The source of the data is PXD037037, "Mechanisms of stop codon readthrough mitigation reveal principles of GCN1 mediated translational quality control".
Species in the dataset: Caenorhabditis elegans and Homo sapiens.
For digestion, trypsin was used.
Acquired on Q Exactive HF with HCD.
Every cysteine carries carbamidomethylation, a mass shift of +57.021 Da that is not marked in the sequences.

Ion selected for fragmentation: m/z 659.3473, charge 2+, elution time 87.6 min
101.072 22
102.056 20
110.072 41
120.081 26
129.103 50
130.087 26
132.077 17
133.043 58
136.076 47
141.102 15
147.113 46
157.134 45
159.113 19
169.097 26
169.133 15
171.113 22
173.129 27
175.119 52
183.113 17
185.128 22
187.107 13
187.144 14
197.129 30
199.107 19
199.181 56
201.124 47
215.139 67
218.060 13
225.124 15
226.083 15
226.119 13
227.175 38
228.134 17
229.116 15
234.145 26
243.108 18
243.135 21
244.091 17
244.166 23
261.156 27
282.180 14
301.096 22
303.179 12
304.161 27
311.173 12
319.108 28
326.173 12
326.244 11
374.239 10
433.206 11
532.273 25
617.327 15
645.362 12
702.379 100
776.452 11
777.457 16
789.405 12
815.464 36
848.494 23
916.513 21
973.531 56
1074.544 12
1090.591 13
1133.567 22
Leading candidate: LACGTIGIVEER
Match probability: 0.99
Chemical formula: C55H96N16O19S; Monoisotopic mass: 1316.6758 Da; Error: +3.2 ppm; Explained intensity: 34%; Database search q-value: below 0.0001; From protein: Superoxide dismutase [Cu-Zn] (sod-4, G5ECR5); Precursor neutral mass: 1316.680 Da; Stretches of unproven order: L1-A2
Identified fragments: [(175.119, "y1"), (304.161, "y2"), (433.206, "y3"), (532.273, "y4"), (645.362, "y5"), (702.379, "y6"), (815.464, "y7"), (916.513, "y8"), (973.531, "y9"), (1133.567, "y10"), (185.128, "b2"), (157.134, "a2"), (301.096, "CGT-H2O internal"), (319.108, "CGT internal"), (102.056, "imm(E)"), (133.043, "imm(C(cam))")]